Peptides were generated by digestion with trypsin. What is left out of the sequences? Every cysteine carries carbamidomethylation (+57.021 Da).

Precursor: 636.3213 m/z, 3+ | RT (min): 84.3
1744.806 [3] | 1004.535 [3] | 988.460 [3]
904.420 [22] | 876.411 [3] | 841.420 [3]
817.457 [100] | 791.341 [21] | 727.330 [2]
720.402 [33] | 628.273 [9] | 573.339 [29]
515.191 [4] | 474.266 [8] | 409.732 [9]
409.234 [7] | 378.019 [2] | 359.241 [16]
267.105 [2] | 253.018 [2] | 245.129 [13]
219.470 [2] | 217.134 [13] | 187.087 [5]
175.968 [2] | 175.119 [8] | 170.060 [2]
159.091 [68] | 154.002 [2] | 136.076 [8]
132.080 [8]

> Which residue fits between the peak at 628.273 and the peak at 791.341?
The observed gap, 163.068, agrees with the residue mass of tyrosine (Y), 163.063.

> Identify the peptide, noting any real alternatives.
TM[+15.9949]HELYLWPFVDAIR
Reliability: 99%
Alternative assignments: none

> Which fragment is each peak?
immonium Y at 136.076 | immonium W at 159.091 | y1 at 175.119 | int. PF-CO at 217.134 | int. PF at 245.129 | y3 at 359.241 | y7²⁺ at 409.234 | y4 at 474.266 | b4 at 515.191 | y5 at 573.339 | b5 at 628.273 | y6 at 720.402 | b6 at 791.341 | y7 at 817.457 | b7 at 904.420